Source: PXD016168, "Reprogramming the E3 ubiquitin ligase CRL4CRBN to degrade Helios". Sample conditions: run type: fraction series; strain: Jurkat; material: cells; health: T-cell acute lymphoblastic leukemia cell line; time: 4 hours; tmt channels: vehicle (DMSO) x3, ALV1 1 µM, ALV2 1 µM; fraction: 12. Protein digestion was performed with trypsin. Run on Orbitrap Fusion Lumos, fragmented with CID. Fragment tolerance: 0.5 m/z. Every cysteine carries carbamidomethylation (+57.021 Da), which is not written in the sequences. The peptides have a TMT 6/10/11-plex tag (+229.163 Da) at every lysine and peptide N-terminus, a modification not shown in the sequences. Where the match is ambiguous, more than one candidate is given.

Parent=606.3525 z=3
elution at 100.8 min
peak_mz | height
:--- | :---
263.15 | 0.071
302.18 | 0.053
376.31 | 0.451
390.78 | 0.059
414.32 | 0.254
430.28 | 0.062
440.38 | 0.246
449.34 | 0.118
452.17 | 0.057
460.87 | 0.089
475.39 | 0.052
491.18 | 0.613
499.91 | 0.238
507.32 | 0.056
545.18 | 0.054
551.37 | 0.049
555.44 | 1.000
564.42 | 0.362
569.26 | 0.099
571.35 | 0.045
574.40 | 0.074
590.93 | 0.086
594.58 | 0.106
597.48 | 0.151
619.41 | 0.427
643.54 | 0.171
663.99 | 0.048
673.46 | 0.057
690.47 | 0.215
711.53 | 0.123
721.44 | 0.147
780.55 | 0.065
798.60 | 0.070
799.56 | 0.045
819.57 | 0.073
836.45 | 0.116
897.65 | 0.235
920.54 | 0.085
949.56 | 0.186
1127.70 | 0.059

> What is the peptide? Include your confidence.
ISPALSVTEAQDK (very high, 99%)

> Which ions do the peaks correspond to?
376.31 y1, 390.78 b6-H2O²⁺, 430.28 b2, 440.38 b7-H2O²⁺, 449.34 b7²⁺, 460.87 y6²⁺, 491.18 y2 or b8-H2O²⁺, 499.91 b8²⁺, 555.44 b9-H2O²⁺, 564.42 b9²⁺, 590.93 b10-H2O²⁺, 619.41 y3, 663.99 b11²⁺, 673.46 y4-NH3, 690.47 y4, 711.53 b5, 721.44 b12²⁺, 780.55 b6-H2O, 798.60 b6, 799.56 b6 isotope, 819.57 y5, 897.65 b7, 920.54 y6, 1127.70 b9

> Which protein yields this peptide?
Sorting nexin-19 (SNX19, Q92543), residues 732 to 744.

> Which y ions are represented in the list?
y1, y3, y4, y5 and y6.

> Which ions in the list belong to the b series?
b2, b5, b6, b7, b8, b9, b11 and b12.